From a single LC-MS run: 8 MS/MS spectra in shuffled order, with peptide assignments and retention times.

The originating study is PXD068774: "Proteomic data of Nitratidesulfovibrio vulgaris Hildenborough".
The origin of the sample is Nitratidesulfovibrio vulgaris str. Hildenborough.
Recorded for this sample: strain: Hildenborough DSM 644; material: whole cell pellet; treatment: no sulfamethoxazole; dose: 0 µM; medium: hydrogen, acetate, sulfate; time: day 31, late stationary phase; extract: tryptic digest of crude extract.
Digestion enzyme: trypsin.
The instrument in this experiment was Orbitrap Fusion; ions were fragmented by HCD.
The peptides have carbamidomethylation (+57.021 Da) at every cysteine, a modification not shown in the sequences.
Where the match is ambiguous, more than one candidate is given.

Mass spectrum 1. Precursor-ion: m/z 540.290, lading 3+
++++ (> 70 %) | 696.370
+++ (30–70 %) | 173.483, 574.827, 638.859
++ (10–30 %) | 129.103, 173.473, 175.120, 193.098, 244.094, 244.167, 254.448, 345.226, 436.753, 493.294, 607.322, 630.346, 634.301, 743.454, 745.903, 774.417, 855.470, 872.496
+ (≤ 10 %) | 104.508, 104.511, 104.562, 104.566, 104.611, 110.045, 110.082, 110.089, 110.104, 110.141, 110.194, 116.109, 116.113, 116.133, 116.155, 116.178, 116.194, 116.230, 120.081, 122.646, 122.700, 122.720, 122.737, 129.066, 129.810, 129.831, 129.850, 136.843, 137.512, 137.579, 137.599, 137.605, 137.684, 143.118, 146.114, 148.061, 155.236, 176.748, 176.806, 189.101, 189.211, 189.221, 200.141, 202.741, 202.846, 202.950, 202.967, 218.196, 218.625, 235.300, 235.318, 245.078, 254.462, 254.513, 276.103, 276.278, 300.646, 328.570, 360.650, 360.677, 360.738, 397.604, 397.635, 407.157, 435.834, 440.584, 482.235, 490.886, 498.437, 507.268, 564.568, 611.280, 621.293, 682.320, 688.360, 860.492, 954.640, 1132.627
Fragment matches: b2 = 129.066 | y1 = 175.120 | a3 = 200.141 | DQY internal = 407.157 | y7²⁺ = 436.753 | y8²⁺ = 493.294 | y9²⁺ = 574.827 | y10-NH3²⁺ = 630.346 | y10²⁺ = 638.859 | y11²⁺ = 696.370 | y6 = 743.454 | y12²⁺ = 745.903 | y13²⁺ = 774.417 | y7-NH3 = 855.470 | y7 = 872.496
Leading candidate: AGVDQYIEALEVRR
Posterior probability: 0.99
Eluted at 82.3 min

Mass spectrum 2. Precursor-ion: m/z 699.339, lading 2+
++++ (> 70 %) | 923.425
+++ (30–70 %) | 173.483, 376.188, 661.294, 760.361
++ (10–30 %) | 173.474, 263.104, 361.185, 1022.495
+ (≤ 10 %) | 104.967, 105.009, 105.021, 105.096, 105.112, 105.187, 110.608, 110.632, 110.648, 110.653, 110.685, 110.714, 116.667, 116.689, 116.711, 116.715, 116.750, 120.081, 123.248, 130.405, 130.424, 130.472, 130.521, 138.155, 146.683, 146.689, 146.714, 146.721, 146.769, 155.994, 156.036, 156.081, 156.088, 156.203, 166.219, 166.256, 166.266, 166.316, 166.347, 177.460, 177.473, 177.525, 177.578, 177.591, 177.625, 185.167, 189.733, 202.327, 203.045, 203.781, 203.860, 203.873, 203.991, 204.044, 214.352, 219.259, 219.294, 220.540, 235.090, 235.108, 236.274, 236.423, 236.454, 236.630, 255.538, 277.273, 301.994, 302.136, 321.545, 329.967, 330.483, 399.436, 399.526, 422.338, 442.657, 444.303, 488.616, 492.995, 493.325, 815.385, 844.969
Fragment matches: F immonium = 120.081 | a2 = 235.108 | b2 = 263.104 | y3 = 361.185 | b3 = 376.188 | y6 = 661.294 | y7 = 760.361 | y8 = 923.425 | y9 = 1022.495
Leading candidate: FDLVYVGQDGER
Posterior probability: 0.99
Eluted at 62.1 min

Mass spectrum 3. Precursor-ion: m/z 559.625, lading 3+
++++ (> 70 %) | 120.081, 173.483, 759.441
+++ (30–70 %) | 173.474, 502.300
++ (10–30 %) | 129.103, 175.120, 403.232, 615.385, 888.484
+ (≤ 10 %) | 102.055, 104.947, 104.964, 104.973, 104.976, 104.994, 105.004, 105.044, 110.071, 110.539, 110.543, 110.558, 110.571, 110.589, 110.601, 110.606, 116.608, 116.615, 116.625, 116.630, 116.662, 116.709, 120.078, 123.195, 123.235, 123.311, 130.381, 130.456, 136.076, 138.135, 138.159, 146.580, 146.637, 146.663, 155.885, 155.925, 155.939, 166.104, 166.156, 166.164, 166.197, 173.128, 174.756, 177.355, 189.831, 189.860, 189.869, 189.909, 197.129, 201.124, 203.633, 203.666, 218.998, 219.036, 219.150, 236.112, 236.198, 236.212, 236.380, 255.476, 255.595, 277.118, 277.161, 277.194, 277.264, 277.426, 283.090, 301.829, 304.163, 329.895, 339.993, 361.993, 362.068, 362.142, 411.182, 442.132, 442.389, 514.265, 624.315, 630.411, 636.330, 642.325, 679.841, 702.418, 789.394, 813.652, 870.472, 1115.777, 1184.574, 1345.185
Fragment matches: E immonium = 102.055 | F immonium = 120.081 | y1 = 175.120 | y2 = 304.163 | y3 = 403.232 | y4 = 502.300 | b5 = 514.265 | y5 = 615.385 | b7-H2O = 624.315 | b7 = 642.325 | y6 = 702.418 | y7 = 759.441 | b8 = 789.394 | y8-H2O = 870.472 | y8 = 888.484
Leading candidate: QIASNAGFEGSIVVER
Posterior probability: 0.99
Eluted at 56.2 min

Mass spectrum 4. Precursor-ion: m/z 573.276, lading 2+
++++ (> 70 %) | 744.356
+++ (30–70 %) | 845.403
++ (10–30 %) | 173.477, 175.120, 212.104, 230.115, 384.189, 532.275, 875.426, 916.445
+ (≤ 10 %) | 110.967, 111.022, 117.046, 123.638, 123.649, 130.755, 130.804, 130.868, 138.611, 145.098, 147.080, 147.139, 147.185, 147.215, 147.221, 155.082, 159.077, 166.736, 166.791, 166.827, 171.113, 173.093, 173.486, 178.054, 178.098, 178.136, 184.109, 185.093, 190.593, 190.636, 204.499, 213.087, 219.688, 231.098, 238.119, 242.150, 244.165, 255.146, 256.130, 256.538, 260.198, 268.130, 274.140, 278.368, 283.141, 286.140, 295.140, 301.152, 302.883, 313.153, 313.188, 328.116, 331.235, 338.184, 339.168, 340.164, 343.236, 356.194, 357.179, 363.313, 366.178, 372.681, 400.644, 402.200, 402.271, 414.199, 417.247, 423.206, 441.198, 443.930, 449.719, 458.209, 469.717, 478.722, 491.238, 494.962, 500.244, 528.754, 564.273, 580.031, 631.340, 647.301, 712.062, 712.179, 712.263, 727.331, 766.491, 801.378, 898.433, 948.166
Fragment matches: TA-CO internal = 145.098 | TA-H2O internal = 155.082 | GT internal = 159.077 | TA internal = 173.093 | y1 = 175.120 | PD-CO internal = 185.093 | b3-H2O = 212.104 | PD internal = 213.087 | b3 = 230.115 | TAT-H2O internal = 256.130 | TAT internal = 274.140 | b4-H2O = 283.141 | b4 = 301.152 | PDD internal = 328.116 | y6²⁺ = 372.681 | b5-H2O = 384.189 | b5 = 402.200 | y7-H2O²⁺ = 414.199 | y3 = 417.247 | y7²⁺ = 423.206 | PDDI internal = 441.198 | y8-H2O²⁺ = 449.719 | y9-H2O²⁺ = 500.244 | y10-H2O²⁺ = 528.754 | y4 = 532.275 | prec-H2O²⁺ = 564.273 | y5 = 647.301 | y6-NH3 = 727.331 | y6 = 744.356 | y7 = 845.403 | y8-H2O = 898.433 | y8 = 916.445
Leading candidate: AGTATPDDIER
Posterior probability: 0.99
Eluted at 17.7 min

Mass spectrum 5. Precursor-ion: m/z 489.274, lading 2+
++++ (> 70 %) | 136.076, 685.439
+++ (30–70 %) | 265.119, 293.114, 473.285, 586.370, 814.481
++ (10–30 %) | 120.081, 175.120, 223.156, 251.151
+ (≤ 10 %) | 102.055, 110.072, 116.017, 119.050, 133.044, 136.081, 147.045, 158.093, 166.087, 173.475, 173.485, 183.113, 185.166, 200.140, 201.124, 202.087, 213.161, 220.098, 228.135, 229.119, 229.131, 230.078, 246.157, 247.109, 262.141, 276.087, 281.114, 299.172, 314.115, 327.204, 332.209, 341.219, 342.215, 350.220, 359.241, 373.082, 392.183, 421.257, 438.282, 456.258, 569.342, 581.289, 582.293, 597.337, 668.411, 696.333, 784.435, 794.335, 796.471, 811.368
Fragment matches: E immonium = 102.055 | Y immonium = 136.076 | y1-NH3 = 158.093 | y1 = 175.120 | VI-CO internal = 185.166 | IN-CO internal = 200.140 | EV-CO internal = 201.124 | VI internal = 213.161 | IN internal = 228.135 | EV internal = 229.119 | y2-NH3 = 229.131 | y2 = 246.157 | a2 = 265.119 | b2 = 293.114 | NLA internal = 299.172 | VIN internal = 327.204 | INL internal = 341.219 | y3-NH3 = 342.215 | y3 = 359.241 | b3 = 392.183 | y4-NH3 = 456.258 | y4 = 473.285 | y5-NH3 = 569.342 | y5 = 586.370 | y6-NH3 = 668.411 | y6 = 685.439 | y7-H2O = 796.471 | y7 = 814.481
Leading candidate: YEVINLAR
Posterior probability: 0.99
Eluted at 48.4 min

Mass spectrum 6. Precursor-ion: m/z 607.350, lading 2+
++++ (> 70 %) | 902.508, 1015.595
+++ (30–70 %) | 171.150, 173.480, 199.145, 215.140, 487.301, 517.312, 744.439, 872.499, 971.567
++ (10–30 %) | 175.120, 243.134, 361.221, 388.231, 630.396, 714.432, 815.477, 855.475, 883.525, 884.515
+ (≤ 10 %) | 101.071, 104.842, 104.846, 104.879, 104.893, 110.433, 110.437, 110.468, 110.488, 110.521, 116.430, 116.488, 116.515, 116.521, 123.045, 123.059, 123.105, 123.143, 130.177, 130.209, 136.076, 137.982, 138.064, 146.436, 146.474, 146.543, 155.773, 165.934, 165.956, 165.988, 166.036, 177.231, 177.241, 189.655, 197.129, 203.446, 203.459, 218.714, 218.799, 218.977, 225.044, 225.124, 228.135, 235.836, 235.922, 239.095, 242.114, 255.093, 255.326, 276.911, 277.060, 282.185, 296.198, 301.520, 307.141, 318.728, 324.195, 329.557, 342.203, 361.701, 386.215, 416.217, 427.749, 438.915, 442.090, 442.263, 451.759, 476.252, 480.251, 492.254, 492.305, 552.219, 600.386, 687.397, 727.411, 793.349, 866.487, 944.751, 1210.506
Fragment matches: Q immonium = 101.071 | y1 = 175.120 | a2 = 215.140 | b2-H2O = 225.124 | b2 = 243.134 | b3-H2O = 324.195 | b3 = 342.203 | y3 = 361.221 | y8-H2O²⁺ = 427.749 | y5 = 517.312 | y6 = 630.396 | y7-NH3 = 727.411 | y7 = 744.439 | y8-NH3 = 855.475 | y8 = 872.499 | y9 = 971.567
Leading candidate: ELVQNLGVSVR
Posterior probability: 0.99
Looks chimeric with: VVISTNIVGGVR (2+, m/z 607.37): b2 = 199.145 | y4 = 388.231 | y5 = 487.301 | y6 = 600.386 | y7 = 714.432 | y8 = 815.477 | b9 = 883.525 | y9 = 902.508 | y10 = 1015.595
Eluted at 54.3 min

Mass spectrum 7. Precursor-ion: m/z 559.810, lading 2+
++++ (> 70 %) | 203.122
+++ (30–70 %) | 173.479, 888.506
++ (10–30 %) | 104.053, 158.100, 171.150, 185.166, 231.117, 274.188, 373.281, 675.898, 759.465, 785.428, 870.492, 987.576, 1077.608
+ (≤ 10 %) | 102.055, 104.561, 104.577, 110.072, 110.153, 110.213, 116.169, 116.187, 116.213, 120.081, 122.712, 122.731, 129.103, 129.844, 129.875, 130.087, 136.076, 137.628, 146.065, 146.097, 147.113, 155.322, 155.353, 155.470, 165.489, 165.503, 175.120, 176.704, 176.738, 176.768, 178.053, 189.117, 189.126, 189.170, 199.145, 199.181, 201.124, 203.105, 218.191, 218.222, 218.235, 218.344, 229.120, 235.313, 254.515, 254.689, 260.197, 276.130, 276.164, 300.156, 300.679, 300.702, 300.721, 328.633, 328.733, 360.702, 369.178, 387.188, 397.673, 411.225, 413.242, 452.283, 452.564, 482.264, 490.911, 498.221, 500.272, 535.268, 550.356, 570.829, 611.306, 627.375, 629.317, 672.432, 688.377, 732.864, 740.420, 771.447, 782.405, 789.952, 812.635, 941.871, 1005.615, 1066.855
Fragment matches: E immonium = 102.055 | M immonium = 104.053 | y1-H2O = 129.103 | y1-NH3 = 130.087 | y1 = 147.113 | SL internal = 201.124 | a2 = 203.122 | VE internal = 229.120 | b2 = 231.117 | y2 = 260.197 | LGE internal = 300.156 | y3 = 373.281 | ESLG internal = 387.188 | LGEL internal = 413.242 | y6 = 672.432 | y7 = 759.465 | y8-H2O = 870.492 | y8 = 888.506 | y9 = 987.576
Leading candidate: MVESLGELIK
Posterior probability: 0.99
Eluted at 68.2 min

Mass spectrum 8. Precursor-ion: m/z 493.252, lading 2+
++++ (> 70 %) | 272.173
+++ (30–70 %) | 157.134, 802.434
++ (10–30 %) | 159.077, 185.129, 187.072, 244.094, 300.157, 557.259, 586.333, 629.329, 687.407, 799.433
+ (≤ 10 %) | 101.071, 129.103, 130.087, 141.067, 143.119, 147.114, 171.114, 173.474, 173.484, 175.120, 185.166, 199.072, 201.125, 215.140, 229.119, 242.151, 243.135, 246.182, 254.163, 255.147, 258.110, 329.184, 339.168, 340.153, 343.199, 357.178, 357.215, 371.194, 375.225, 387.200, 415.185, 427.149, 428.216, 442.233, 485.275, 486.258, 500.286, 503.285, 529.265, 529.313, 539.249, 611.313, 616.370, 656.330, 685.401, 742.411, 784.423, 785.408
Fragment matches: GL-CO internal = 143.119 | a2 = 159.077 | GL internal = 171.114 | y1 = 175.120 | b2 = 187.072 | LD-CO internal = 201.125 | LE-CO internal = 215.140 | LD internal = 229.119 | AGL internal = 242.151 | LE internal = 243.135 | b3 = 244.094 | y2-H2O = 254.163 | y2-NH3 = 255.147 | y2 = 272.173 | a4 = 329.184 | b4-H2O = 339.168 | b4 = 357.178 | y3 = 387.200 | y4 = 500.286 | y5-H2O = 611.313 | y5 = 629.329 | y6 = 742.411 | y7 = 799.433
Leading candidate: DAGLELDPR
Posterior probability: 0.99
Looks chimeric with: AIDALQEVK (2+, m/z 493.78): y1 = 147.114 | b2 = 185.129 | y2 = 246.182 | b3 = 300.157 | b4 = 371.194 | y3 = 375.225 | y4 = 503.285 | y5 = 616.370 | y6 = 687.407 | y7 = 802.434
Eluted at 36.4 min